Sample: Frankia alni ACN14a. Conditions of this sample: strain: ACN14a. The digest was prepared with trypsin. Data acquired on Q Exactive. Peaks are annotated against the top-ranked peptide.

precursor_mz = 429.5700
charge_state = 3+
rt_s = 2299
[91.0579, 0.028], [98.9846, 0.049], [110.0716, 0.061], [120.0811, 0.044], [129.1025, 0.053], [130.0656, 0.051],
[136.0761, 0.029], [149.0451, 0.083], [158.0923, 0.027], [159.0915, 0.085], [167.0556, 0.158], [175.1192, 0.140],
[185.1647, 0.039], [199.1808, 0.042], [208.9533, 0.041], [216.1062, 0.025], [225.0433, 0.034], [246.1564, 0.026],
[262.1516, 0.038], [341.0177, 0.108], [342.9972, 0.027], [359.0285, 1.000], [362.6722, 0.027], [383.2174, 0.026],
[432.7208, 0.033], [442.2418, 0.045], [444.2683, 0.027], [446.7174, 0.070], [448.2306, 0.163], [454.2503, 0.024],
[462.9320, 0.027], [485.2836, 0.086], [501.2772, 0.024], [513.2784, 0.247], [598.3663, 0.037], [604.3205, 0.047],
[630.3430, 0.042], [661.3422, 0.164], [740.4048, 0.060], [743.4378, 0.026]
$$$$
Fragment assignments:
175.1192: y1 +R
262.1516: y2 +S
448.2306: y3 +W
604.3205: y5 +GV
661.3422: y6 +G
442.2418: b4
513.2784: b5 +A
740.4048: b8 +IGG
158.0923: y1-17
216.1062: y3-17(2+)
485.2836: a5
159.0915: imm(W)
Ranked matches:
1. RLDGAIGGVWSR (prob. 99%)
Modifications: none; Elemental formula: C56H91N19O16; Precursor error: -0.7 ppm; Bond coverage: 8 of 11; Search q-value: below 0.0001; Protein: Golgi phosphoprotein 3 (GPP34) (FRAAL4814, Q0RGD3); Taxon: Frankia alni; Measured neutral mass: 1285.688 Da